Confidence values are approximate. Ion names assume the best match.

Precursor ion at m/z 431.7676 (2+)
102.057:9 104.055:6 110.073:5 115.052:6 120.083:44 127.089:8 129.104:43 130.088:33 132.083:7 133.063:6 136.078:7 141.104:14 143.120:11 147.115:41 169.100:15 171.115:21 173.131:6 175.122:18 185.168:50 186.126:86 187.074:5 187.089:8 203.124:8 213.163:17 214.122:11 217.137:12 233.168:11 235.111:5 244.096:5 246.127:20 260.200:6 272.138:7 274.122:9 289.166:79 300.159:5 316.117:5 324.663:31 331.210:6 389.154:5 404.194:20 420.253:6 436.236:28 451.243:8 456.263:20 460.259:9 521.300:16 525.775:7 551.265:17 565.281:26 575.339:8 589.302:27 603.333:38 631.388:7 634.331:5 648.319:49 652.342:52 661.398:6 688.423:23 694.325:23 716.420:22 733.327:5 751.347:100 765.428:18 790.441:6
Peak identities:
imm. F	120.083
y1-H2O	129.104
y1-NH3	130.088
y1	147.115
y2	260.200
b4	456.263
a5	575.339
b5	603.333
a6	688.423
b6	716.420
Putative IDs:
- DIRAFLK: 35%
- VRAEFLK: 25%
- something unlisted: 40%
Neutral mass: 861.521 Da

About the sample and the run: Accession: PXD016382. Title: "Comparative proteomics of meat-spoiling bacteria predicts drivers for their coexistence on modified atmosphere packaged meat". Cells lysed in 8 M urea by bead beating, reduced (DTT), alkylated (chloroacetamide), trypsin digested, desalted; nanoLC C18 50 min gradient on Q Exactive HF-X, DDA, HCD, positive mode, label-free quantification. Recorded for this sample: material: bacterial cells; medium: meat simulation medium; time: exponential growth phase. The protease here was trypsin. The peptide ions were fragmented by HCD; the mass spectrometer was Q Exactive HF-X.